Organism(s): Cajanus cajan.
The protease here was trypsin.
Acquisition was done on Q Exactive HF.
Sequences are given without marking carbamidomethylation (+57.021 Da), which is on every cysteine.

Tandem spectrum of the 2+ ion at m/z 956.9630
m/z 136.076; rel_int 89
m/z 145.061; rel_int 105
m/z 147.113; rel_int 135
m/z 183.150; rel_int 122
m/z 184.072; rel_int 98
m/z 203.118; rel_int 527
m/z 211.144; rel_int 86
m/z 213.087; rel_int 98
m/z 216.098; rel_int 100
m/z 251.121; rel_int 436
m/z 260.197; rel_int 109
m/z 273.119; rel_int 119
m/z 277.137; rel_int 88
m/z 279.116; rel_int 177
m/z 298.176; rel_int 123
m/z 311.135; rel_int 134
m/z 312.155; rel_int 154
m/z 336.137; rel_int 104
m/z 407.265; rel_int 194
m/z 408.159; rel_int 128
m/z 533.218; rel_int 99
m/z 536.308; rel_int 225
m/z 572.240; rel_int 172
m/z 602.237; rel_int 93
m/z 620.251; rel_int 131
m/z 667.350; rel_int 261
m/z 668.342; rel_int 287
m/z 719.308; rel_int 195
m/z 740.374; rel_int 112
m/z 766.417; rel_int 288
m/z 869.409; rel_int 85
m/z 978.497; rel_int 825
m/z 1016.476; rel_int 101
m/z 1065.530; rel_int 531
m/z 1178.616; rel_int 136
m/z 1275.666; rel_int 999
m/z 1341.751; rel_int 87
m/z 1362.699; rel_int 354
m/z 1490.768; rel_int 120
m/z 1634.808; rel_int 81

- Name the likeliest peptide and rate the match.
  FMGSGASPLSPDVMEFLK (confidence 99%)

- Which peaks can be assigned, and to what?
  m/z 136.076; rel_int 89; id unassigned
m/z 145.061; rel_int 105; id int(GS)
m/z 147.113; rel_int 135; id y1
m/z 183.150; rel_int 122; id int(PL-CO)
m/z 184.072; rel_int 98; id unassigned
m/z 203.118; rel_int 527; id unassigned
m/z 211.144; rel_int 86; id int(PL)
m/z 213.087; rel_int 98; id int(PD)
m/z 216.098; rel_int 100; id int(SGA)
m/z 251.121; rel_int 436; id a2
m/z 260.197; rel_int 109; id y2
m/z 273.119; rel_int 119; id int(GSGA)
m/z 277.137; rel_int 88; id unassigned
m/z 279.116; rel_int 177; id b2
m/z 298.176; rel_int 123; id int(SPL)
m/z 311.135; rel_int 134; id unassigned
m/z 312.155; rel_int 154; id int(PDV)
m/z 336.137; rel_int 104; id b3
m/z 407.265; rel_int 194; id y3
m/z 408.159; rel_int 128; id int(MEF)
m/z 533.218; rel_int 99; id b6-H2O
m/z 536.308; rel_int 225; id y4
m/z 572.240; rel_int 172; id int(PDVME)
m/z 602.237; rel_int 93; id unassigned
m/z 620.251; rel_int 131; id b7-H2O
m/z 667.350; rel_int 261; id y5
m/z 668.342; rel_int 287; id unassigned
m/z 719.308; rel_int 195; id int(PDVMEF)
m/z 740.374; rel_int 112; id unassigned
m/z 766.417; rel_int 288; id y6
m/z 869.409; rel_int 85; id unassigned
m/z 978.497; rel_int 825; id y8
m/z 1016.476; rel_int 101; id unassigned
m/z 1065.530; rel_int 531; id y9
m/z 1178.616; rel_int 136; id y10
m/z 1275.666; rel_int 999; id y11
m/z 1341.751; rel_int 87; id unassigned
m/z 1362.699; rel_int 354; id y12
m/z 1490.768; rel_int 120; id y14
m/z 1634.808; rel_int 81; id y16

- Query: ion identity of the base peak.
  m/z 1275.666 is labelled y11, which refers to the last 11 residues (PLSPDVMEFLK), charge 1+.

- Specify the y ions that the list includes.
  y1, y2, y3, y4, y5, y6, y8, y9, y10, y11, y12, y14 and y16.

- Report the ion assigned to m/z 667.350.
  m/z 667.350 = y5; the last 5 residues (MEFLK), charge 1+.